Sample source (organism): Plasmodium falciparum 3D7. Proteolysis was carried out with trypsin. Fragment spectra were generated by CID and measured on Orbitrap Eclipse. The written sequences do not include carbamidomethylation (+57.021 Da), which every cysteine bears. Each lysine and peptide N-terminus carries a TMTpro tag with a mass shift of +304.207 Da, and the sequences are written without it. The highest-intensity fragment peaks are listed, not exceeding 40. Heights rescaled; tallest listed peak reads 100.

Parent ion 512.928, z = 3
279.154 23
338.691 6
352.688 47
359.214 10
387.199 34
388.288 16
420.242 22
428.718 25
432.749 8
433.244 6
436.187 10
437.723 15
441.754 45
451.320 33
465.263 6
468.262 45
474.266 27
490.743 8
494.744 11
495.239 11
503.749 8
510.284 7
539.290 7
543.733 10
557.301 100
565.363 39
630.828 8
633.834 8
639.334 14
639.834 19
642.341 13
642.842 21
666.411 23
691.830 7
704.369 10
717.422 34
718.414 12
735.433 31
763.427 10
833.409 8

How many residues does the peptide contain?
7 amino acid residues.

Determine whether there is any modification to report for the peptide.
Yes: phosphorylation on S4.

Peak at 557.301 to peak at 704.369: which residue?
Observed 147.068, residue mass 147.068, matched to phenylalanine (F).

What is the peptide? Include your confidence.
DHFS[Phospho]TNK
Assignment confidence: very high

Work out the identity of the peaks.
b2++ 279.154
b3++ 352.688
b4-H3PO4++ 387.199
b1 420.242
b4++ 436.187
b5-H3PO4++ 437.723
y5-H3PO4++ 441.754
y1 451.320
y5++ 490.743
b6-H3PO4++ 494.744
y6-H3PO4++ 510.284
b2-H2O 539.290
b6++ 543.733
b2 557.301
y2 565.363
y3 666.411
b3 704.369
y4-H3PO4 735.433
y4 833.409